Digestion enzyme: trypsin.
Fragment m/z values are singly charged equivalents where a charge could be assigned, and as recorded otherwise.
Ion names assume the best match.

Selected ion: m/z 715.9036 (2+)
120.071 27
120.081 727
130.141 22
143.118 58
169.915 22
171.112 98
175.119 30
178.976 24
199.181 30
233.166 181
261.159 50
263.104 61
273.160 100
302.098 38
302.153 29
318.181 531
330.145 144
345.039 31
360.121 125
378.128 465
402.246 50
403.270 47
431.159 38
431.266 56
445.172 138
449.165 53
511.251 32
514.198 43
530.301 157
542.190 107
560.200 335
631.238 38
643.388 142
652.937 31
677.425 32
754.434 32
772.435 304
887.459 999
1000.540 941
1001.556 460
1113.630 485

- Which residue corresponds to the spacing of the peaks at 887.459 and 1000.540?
  Here the gap is 113.081, a match for leucine or isoleucine (L/I) with its residue mass of 113.084.

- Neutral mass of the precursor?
  1429.793 Da [(m/z − 1.00728) × 2].

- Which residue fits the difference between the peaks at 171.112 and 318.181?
  The gap is 147.069, which matches phenylalanine (F), residue mass 147.068.

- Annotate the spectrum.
  175.12 y1 +R, 402.25 y3 +NL, 530.30 y4 +Q, 643.39 y5 +L, 772.44 y6 +E, 887.46 y7 +D, 1000.54 y8 +I, 1113.63 y9 +I, 171.11 b2 +GL, 318.18 b3 +F, 431.27 b4 +I, 143.12 a2, 403.27 a4, 233.17 int(LF-CO), 261.16 int(LF), 120.08 imm(F)

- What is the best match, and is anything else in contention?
  1) GLFIIDELQNLR (prob. 0.99)

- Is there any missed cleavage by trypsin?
  No, none.

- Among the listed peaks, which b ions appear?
  b2, b3 and b4.

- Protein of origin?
  thioredoxin-dependent peroxiredoxin (LOC113493007, A0A7E5VE60, Trichoplusia ni), residues 195 to 206.